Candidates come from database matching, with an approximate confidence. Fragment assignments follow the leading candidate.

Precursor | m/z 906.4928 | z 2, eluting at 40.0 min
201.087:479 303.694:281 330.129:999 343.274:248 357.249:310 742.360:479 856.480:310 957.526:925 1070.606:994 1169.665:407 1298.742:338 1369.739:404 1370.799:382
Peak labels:
m/z 357.249: y3
m/z 856.480: y8
m/z 957.526: y9
m/z 1070.606: y10
m/z 1298.742: y12
m/z 201.087: b2
m/z 330.129: b3
m/z 742.360: b7
Candidate sequences:
- AEEIAEVITAENGKPLK | 0.90
PTMs: none
Formula: C79H134N20O28
Theoretical neutral mass: 1810.9676 Da
Error: +1.9 ppm
Backbone bonds with an ion: 7 of 16
Protein: NAD-dependent aldehyde dehydrogenase (RAM_03975, A0A9R0NRG6)
Residues: 83-99
Precursor neutral mass: 1810.971 Da
Residues the ladder does not order: A1-E2, I4-A5, E6-V7, A10-K14, P15-K17

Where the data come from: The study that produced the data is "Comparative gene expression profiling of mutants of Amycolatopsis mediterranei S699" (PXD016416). Species sampled: Amycolatopsis mediterranei S699. Sample details: material: cells. Proteolysis was carried out with trypsin. Tandem mass spectra were obtained on Q Exactive.